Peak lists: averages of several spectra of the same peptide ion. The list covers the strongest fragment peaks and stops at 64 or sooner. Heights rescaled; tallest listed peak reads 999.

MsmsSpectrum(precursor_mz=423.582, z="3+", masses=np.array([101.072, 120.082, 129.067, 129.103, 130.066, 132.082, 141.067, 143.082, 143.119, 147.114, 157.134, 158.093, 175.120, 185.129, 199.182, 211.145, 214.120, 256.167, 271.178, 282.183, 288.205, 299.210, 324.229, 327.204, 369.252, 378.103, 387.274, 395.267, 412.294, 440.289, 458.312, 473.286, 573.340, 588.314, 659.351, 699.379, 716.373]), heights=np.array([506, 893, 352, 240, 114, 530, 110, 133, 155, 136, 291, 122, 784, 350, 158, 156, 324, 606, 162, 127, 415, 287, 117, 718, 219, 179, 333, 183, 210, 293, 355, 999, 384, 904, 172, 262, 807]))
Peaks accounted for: y1 (175.120) | y2 (288.205) | y4 (473.286) | y5 (588.314) | y6 (659.351) | y7 (716.373) | b2 (185.129) | b3 (256.167) | b4 (327.204) | b5 (440.289) | y1-NH3 (158.093) | y2-NH3 (271.178) | a2 (157.134) | a4 (299.210) | a5 (412.294) | int. GA (129.067) | int. AA (143.082) | int. AAA (214.120) | int. AALI (369.252) | immonium Q (101.072)
Matches:
* LAAALIGADGQIR (0.99)
PTMs: none
Monoisotopic mass: 1267.7248 Da
Intensity explained: 66%
Protein match: N-acetylmannosamine kinase (nanK, P45425)
Order not shown by the fragments: L1-A2, G10-Q11

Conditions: Sample from Escherichia coli. Fragmentation | HCD.